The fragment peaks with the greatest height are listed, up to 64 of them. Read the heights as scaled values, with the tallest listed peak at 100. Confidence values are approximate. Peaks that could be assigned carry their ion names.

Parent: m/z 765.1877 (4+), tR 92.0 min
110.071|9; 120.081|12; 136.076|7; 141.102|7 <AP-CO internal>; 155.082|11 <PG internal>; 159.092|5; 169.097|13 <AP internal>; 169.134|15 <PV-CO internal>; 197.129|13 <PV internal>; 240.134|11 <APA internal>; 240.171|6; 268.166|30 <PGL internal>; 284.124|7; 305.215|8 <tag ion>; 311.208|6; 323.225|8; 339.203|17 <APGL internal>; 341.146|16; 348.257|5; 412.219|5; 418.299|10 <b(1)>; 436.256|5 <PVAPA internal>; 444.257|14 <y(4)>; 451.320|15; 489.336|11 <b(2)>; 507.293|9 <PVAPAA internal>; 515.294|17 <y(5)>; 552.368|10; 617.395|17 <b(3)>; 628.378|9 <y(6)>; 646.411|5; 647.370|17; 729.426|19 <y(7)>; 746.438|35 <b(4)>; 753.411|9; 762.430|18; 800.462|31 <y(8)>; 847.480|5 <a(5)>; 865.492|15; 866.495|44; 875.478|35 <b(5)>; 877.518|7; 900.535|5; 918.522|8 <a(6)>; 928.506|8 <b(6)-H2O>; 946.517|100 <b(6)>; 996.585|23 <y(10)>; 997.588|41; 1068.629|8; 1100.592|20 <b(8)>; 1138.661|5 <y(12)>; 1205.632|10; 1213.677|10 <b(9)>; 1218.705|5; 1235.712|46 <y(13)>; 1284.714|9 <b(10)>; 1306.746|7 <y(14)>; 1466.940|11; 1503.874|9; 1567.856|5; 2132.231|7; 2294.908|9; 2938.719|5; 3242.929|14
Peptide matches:
* (+304.21)-LAQEEAPGLALSAPVAPAAPVATLAPATR (near certain)
Molecular formula: C131[13C]7H230N34[15N]2O41
Monoisotopic mass: 3056.7195 Da
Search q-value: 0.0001
Source protein: Calmodulin regulated spectrin-associated protein family, member 3 (Camsap3, A0A8I6AHT4)
Protein positions: 965-993
Species: Rattus norvegicus
Observed mass: 3056.722 Da

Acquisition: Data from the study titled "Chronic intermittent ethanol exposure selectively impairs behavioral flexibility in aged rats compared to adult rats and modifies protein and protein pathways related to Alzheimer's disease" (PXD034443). The sample analysed here came from Rattus norvegicus. Sample details: material: hippocampus; time: aged (70 weeks old at start); tmt mix: ethanol gavage and water gavage rats; fraction: 3. Cleaved with trypsin. MS used: Q Exactive HF.